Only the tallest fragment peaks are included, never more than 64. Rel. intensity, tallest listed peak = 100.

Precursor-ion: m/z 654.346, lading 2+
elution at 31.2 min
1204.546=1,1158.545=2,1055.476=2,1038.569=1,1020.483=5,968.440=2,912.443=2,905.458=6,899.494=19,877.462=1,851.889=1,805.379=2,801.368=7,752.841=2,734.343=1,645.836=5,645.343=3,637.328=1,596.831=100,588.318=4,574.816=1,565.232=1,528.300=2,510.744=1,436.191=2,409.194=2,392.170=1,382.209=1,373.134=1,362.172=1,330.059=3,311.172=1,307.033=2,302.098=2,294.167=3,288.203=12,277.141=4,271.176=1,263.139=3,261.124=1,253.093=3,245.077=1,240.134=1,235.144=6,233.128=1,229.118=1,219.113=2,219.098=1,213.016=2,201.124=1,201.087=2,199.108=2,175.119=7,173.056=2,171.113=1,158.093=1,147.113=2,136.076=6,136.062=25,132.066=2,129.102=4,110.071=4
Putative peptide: DHRPVTQGEIR, 0.99
PTMs: none; Formula: C54H90N20O18; Explained intensity: 61%; Bond coverage: 5 of 10; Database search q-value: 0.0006; Precursor neutral mass: 1306.677 Da; Specificity: one end was not made by the enzyme; Order not fixed by the main ion series: P4-E9
Ion assignments:
| m/z | ion |
|---|---|
| 175.119 | y1 |
| 288.203 | y2 |
| 899.494 | y8 |
| 528.300 | y9 2+ |
| 596.831 | y10 2+ |
| 253.093 | b2 |
| 409.194 | b3 |
| 1020.483 | b9 |
| 510.744 | b9 2+ |
| 158.093 | y1-NH3 |
| 271.176 | y2-NH3 |
| 1038.569 | y9-NH3 |
| 588.318 | y10-NH3 2+ |
| 392.170 | b3-NH3 |
| 645.343 | parent-H2O 2+ |
| 645.836 | parent-NH3 2+ |
| 201.124 | VT internal |
| 294.167 | HR internal |
| 110.071 | immonium H |

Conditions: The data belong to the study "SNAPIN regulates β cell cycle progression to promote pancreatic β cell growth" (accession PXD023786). Taxon: Mus musculus. Experimental condition: strain: Min6; material: pancreatic beta cell line cells; treatment: anti-Flag pull-down; extract: Flag immunoprecipitation eluate. The enzyme used for digestion was trypsin. MS/MS on Orbitrap Fusion Lumos, fragmentation by HCD.